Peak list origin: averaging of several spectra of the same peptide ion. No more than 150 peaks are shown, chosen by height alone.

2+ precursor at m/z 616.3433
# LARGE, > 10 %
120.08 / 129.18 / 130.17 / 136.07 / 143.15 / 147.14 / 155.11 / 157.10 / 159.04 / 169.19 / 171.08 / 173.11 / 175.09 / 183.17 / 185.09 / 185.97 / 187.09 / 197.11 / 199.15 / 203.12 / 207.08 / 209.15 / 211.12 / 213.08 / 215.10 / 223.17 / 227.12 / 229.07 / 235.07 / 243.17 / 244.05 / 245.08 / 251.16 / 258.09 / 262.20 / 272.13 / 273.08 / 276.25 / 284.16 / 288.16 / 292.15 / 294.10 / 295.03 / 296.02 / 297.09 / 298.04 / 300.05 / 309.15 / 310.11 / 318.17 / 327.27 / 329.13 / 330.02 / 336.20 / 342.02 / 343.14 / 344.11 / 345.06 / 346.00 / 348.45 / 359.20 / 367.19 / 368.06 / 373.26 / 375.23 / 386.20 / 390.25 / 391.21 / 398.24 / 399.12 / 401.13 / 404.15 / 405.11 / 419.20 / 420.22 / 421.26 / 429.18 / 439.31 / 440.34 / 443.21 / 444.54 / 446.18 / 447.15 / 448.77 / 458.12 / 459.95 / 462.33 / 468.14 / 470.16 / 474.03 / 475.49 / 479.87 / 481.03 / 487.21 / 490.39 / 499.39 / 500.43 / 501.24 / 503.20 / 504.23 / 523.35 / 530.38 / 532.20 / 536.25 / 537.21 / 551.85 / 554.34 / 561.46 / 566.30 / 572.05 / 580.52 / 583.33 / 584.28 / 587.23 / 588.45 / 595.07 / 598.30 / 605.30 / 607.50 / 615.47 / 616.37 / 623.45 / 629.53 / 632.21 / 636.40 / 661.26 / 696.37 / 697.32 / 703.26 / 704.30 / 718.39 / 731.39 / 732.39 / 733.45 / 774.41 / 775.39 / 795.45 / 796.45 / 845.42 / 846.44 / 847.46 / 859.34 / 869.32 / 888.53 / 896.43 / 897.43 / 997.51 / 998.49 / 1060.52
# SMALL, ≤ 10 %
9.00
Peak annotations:
- 175.09: y1 +R
- 262.20: y2 +S
- 375.23: y3 +L
- 446.18: y4 +A
- 583.33: y5 +H
- 696.37: y6 +L
- 795.45: y7 +V
- 896.43: y8 +T
- 997.51: y9 +T
- 499.39: y9^2
- 235.07: b2 +AY
- 336.20: b3 +T
- 536.25: b5 +TV
- 157.10: y1-18
- 566.30: y5-17
- 318.17: b3-18
- 419.20: b4-18
- 207.08: a2
- 429.18: y4-17 or b8^2
- 607.50: parent-18^2
- 136.07: imm Y
- 447.15: y4 M+1
- 584.28: y5 M+1
- 697.32: y6 M+1
- 897.43: y8 M+1
- 998.49: y9 M+1
Peptide call: AYTTVLHALSR - 99%
Cleavages seen: 9 of 10 | Order not shown by the fragments: A1-Y2

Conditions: This sample is of Zea mays origin. Method used for fragmentation: HCD. Expect fragment mass errors of up to 0.5 m/z.